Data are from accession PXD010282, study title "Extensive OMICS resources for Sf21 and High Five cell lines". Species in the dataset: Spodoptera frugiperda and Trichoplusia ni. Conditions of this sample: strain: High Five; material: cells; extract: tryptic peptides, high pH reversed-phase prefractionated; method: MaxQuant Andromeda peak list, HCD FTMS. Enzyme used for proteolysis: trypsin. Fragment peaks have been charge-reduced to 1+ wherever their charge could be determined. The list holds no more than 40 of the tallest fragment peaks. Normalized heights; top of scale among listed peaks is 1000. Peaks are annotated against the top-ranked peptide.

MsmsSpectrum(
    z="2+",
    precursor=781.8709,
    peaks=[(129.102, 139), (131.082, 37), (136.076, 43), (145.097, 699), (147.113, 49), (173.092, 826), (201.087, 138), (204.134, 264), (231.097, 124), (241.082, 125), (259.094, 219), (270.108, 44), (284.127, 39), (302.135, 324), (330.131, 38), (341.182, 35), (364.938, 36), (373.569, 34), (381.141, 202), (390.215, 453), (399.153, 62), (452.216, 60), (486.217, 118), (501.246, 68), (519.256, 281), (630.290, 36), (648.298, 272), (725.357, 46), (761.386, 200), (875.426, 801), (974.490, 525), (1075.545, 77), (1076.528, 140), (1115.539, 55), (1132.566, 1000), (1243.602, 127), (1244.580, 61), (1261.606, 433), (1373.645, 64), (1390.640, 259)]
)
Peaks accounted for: 147.113 y1 +K, 204.134 y2 +G, 390.215 y3 +W, 519.256 y4 +E, 648.298 y5 +E, 761.386 y6 +L, 875.426 y7 +N, 974.490 y8 +V, 1075.545 y9 +T, 1132.566 y10 +G, 1261.606 y11 +E, 1390.640 y12 +E, 173.092 b2 +TA, 302.135 b3 +E, 129.102 y1-H2O, 501.246 y4-H2O, 630.290 y5-H2O, 1115.539 y10-NH3, 1243.602 y11-H2O, 1244.580 y11-NH3, 284.127 b3-H2O, 145.097 a2, 201.087 AE internal, 231.097 EE-CO internal, 241.082 EE-H2O internal, 259.094 EE internal, 330.131 AEE internal, 486.217 NLEE internal
Assignment: TAEEGTVNLEEWGK
Confidence: 99%
PTMs: none
Molecular formula: C67H103N17O26
Calculated mass: 1561.7260 Da
Error: +0.8 ppm
Matched intensity: 91%
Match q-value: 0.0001
Species: Trichoplusia ni
Measured neutral mass: 1561.727 Da
Stretches of unproven order: T1-A2